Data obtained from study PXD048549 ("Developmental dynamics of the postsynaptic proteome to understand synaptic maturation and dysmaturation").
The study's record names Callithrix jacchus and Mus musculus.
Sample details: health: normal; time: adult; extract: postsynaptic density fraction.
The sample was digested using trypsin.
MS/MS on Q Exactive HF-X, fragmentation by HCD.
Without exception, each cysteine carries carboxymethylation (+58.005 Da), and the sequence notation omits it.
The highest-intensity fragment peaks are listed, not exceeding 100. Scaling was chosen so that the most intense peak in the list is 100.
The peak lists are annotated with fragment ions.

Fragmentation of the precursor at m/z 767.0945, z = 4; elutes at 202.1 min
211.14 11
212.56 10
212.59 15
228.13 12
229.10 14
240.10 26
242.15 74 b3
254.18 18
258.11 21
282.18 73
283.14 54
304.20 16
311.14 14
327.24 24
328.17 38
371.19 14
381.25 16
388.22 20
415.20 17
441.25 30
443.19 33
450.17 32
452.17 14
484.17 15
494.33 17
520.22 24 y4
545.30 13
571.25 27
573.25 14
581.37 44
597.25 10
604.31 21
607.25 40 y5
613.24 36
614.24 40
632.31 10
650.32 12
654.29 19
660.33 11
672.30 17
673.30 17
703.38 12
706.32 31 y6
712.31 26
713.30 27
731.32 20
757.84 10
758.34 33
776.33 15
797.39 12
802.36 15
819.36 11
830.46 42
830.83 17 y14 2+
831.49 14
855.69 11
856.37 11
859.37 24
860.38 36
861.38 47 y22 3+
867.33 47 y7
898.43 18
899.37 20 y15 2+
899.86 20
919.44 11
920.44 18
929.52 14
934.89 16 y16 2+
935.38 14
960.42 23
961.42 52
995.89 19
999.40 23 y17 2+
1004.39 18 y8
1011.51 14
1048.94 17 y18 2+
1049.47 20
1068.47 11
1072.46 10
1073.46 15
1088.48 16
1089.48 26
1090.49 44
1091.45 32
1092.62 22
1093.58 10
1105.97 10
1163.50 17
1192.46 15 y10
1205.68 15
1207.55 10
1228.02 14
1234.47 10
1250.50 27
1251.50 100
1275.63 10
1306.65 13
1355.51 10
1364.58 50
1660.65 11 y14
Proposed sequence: IAGLEQEDLVEAHGTFYTSHCVSPSCR
Probability: 99%
PTMs: only the fixed ones
Monoisotopic mass: 3064.3543 Da
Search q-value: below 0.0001
Protein: NAD-dependent protein deacetylase (SIRT2, U3F1Y5)
Measured neutral mass: 3064.349 Da
Order not shown by the fragments: I1-G3, L4-E5, Q6-L9, G14-Y17, T18-S19, P24-R27